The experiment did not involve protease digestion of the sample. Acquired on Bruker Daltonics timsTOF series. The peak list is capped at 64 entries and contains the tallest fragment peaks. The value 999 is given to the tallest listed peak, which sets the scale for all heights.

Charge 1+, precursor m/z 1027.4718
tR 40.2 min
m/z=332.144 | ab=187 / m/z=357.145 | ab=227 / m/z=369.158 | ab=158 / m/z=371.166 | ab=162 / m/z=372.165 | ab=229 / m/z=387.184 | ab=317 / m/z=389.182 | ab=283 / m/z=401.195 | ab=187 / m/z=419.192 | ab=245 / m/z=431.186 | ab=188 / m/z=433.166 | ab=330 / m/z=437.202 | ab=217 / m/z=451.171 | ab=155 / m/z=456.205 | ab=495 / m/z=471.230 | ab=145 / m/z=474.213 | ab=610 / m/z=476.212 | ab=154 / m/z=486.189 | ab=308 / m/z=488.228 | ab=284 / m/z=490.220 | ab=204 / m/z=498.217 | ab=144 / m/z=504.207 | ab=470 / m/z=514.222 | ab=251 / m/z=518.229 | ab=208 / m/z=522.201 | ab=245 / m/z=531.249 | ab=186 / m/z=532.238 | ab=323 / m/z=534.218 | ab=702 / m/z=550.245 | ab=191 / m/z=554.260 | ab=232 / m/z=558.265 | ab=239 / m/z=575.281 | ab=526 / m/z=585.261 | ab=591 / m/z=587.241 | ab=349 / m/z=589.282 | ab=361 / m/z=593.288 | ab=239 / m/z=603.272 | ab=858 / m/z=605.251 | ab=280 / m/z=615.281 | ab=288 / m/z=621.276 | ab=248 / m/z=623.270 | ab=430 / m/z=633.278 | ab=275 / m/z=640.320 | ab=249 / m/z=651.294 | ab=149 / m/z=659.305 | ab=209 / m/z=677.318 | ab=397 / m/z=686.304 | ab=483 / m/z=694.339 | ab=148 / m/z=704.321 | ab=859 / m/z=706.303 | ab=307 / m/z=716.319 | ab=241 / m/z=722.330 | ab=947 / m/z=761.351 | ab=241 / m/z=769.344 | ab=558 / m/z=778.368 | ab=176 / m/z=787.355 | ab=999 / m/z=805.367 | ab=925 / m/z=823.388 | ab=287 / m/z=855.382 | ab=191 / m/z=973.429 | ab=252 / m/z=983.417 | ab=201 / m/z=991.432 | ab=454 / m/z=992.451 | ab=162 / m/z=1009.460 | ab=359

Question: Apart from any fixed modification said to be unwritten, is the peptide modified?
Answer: No, there is none to report.

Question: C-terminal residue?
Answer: Tryptophan (W).

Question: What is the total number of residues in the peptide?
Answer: Residues: 9.

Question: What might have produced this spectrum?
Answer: ATVDSFTTW - very strong

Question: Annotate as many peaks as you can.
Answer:
| m/z | ion |
|---|---|
| 387.184 | b_4 |
| 389.182 | y_3-H2O |
| 437.202 | internal SFTT |
| 456.205 | b_5-H2O |
| 474.213 | b_5 |
| 554.260 | y_4 |
| 593.288 | a_6 |
| 603.272 | b_6-H2O |
| 621.276 | b_6 |
| 623.270 | y_5-H2O |
| 694.339 | a_7 |
| 704.321 | b_7-H2O |
| 722.330 | b_7 |
| 805.367 | b_8-H2O |
| 823.388 | b_8 |
| 855.382 | y_7 |
| 1009.460 | prec-H2O |

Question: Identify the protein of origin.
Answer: Piezo-type mechanosensitive ion channel component 2 (PIEZO2, Q9H5I5), residues 1658 to 1666.

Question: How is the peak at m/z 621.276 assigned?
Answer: The annotation at m/z 621.276 is b_6, which stands for the first 6 residues (ATVDSF), charge 1+.

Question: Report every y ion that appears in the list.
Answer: y4 and y7.

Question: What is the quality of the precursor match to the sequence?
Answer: Calc. m/z 1027.4731, error -1.3 ppm.